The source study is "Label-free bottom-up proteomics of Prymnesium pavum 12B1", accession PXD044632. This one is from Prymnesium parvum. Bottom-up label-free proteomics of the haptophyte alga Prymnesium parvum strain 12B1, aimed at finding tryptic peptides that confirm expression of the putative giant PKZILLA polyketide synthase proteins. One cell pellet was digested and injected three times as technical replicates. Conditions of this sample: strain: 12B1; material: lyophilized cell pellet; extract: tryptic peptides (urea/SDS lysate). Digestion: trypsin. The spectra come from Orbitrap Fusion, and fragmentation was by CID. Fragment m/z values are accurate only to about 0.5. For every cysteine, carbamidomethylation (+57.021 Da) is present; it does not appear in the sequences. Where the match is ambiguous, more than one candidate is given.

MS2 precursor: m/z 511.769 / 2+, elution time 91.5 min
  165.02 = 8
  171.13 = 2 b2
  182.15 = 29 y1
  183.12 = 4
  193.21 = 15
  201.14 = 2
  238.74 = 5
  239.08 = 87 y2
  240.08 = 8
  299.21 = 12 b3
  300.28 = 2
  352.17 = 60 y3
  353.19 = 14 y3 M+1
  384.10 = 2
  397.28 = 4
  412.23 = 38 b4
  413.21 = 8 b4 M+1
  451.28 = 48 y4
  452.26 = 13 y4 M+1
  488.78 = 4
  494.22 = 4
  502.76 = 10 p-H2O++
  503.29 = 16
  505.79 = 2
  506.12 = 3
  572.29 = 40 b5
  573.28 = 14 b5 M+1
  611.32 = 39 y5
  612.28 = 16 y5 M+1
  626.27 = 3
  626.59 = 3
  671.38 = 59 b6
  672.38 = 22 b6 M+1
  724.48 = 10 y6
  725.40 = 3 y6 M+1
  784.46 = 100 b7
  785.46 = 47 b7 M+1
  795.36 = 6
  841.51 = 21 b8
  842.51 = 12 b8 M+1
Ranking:
1. VAQLCVIGY (0.99)
Mods: only the fixed ones
Molecular formula: C46H75N11O13S
Intensity explained: 88%
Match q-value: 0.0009
Peptide ends: one end was not made by the enzyme